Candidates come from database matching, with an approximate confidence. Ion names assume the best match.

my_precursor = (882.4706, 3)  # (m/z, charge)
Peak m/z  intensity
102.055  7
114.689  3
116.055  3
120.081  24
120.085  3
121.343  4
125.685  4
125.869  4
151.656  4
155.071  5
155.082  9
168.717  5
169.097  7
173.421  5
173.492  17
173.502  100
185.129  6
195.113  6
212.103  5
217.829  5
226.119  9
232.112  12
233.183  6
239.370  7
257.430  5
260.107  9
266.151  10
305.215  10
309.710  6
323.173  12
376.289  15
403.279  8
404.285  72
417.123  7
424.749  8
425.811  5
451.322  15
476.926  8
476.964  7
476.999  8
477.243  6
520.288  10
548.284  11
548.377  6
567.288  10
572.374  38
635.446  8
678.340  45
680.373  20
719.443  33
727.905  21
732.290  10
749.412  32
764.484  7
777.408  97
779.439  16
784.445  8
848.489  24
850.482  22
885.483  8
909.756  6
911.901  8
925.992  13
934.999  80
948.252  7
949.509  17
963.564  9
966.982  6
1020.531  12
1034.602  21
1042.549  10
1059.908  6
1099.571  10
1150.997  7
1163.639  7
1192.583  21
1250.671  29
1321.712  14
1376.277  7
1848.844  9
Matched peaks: E immonium at 102.055, F immonium at 120.081, int(GPG) at 212.103, int(PAG) at 226.119, int(PPA) at 266.151, cleaved tag at 305.215, int(PPAG) at 323.173, int(PPAGPG) at 477.243, y5 at 567.288, b5 at 678.340, y6 at 680.373, a6 at 749.412, b6 at 777.408, y7 at 779.439, y8 at 850.482, y20-H2O²⁺ at 925.992, y20²⁺ at 934.999, y9 at 963.564, y10 at 1034.602, b9 at 1042.549, b10 at 1099.571, y11 at 1163.639, y12 at 1250.671, y13 at 1321.712
Proposed peptide: [+304.2071]-DGGSGVPPAGPGAASEALAVLTSFGR 99%
PTMs: a TMTpro tag on the N-terminus
Elemental formula: C109[13C]7H186N30[15N]2O38
Explained intensity: 43%
Taxon: Mus musculus
Observed mass: 2644.390 Da
Order not fixed by the main ion series: D1-G5, P7-A9, P11-A13, T22-R26

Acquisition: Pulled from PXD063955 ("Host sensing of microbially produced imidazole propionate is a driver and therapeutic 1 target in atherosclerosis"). Sample from Mus musculus. The digestion used trypsin. These are HCD spectra acquired on Orbitrap Fusion.